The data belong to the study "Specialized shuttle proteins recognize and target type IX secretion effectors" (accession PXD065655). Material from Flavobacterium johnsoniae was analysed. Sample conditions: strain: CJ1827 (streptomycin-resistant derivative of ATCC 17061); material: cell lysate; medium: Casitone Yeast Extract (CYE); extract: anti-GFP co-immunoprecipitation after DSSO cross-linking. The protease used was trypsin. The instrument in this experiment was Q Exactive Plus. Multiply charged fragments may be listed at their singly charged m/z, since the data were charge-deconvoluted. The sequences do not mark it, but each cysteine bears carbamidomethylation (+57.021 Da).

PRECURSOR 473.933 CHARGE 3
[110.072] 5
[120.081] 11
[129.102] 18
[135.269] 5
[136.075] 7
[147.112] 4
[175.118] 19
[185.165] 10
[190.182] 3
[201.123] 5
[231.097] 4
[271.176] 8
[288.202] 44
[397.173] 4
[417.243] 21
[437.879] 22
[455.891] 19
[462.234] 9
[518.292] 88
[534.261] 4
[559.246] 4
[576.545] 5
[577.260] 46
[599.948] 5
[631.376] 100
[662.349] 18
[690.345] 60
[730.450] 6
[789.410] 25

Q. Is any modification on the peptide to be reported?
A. Negative.

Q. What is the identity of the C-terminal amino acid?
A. Arginine [R].

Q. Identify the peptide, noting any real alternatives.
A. KFGEDIVITEIR (confidence 99%)

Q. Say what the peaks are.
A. 120.081 = F immonium | 175.118 = y1 | 231.097 = int TE | 271.176 = y2-NH3 | 288.202 = y2 | 417.243 = y3 | 462.234 = b4 | 518.292 = y4 | 559.246 = b5-H2O | 577.260 = b5 | 631.376 = y5 | 662.349 = a6 | 690.345 = b6 | 730.450 = y6 | 789.410 = b7

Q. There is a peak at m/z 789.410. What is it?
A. m/z 789.410 is labelled b7, which refers to the first 7 residues (KFGEDIV), charge 1+.

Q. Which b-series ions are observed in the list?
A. b4, b5, b6 and b7.